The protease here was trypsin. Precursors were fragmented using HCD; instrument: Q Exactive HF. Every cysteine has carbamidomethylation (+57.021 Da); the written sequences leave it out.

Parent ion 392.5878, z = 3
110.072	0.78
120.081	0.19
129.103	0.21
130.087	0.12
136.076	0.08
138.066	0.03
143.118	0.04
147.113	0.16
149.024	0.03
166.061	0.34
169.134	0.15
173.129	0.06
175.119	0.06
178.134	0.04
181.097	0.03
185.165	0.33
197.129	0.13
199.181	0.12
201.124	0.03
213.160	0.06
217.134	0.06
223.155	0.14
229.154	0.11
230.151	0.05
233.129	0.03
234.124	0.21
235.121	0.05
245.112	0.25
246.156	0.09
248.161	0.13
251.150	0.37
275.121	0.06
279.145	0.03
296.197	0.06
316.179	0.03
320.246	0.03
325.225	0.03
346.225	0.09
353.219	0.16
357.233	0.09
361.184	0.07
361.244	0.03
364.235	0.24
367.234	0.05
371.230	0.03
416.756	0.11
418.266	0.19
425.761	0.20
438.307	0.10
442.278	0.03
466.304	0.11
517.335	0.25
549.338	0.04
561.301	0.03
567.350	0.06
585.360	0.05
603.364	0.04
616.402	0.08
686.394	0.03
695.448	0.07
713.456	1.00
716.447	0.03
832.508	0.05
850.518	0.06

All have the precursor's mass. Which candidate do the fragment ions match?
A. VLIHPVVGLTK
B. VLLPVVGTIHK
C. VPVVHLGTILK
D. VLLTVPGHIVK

VLIHPVVGLTK, choice A. How many b and y ions does each candidate match? 11 for A, 4 for B, 3 for C and 4 for D.

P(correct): 99%
Ion assignments: 110.072: immonium H; 129.103: y(1)-H2O+; 130.087: y(1)-NH3+; 147.113: y(1)+; 169.134: int(PV-CO); 185.165: a(2)+; 197.129: int(PV); 201.124: y(4)-NH3++; 213.160: b(2)+; 223.155: int(IH-CO); 230.151: y(2)-H2O+; 235.121: int(HP); 248.161: y(2)+; 251.150: int(IH); 296.197: int(PVV); 353.219: int(PVVG); 357.233: y(7)++; 361.244: y(3)+; 364.235: int(LIH); 371.230: int(VGLT); 416.756: y(8)-H2O++; 418.266: y(4)+; 425.761: y(8)++; 466.304: int(PVVGL); 517.335: y(5)+; 567.350: int(PVVGLT); 616.402: y(6)+; 695.448: y(7)-H2O+; 713.456: y(7)+; 832.508: y(8)-H2O+; 850.518: y(8)+